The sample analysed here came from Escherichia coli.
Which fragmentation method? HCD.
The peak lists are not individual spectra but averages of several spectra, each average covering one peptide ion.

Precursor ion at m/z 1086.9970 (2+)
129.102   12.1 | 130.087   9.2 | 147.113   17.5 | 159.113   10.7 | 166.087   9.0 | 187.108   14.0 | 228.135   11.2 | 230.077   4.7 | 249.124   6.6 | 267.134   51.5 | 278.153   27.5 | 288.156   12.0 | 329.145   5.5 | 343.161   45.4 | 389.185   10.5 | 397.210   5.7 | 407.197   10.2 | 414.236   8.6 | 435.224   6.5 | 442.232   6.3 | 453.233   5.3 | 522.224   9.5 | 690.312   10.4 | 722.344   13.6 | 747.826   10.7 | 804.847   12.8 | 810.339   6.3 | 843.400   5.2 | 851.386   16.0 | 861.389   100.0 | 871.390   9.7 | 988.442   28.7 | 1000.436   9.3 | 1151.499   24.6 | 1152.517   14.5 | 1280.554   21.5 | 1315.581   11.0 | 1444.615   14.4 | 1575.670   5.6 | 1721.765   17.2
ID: LNDVEYHESIDEMKHADK
Estimated confidence: 0.99
Calculated mass: 2171.9793 Da
Explained intensity: 29%
Order taken from the database: L1-N2, E5-H7, S9-D11, K14-D17
Assignments: b3 (343.161), y1 (147.113), b12 (1444.615), y1-H2O (129.102), b2 (228.135), b11 (1315.581), EMK internal (389.185), b7 (871.390), b8 (1000.436), y1-NH3 (130.087), a4 (414.236), b4 (442.232), b13 (1575.670), NDV internal (329.145), a7 (843.400)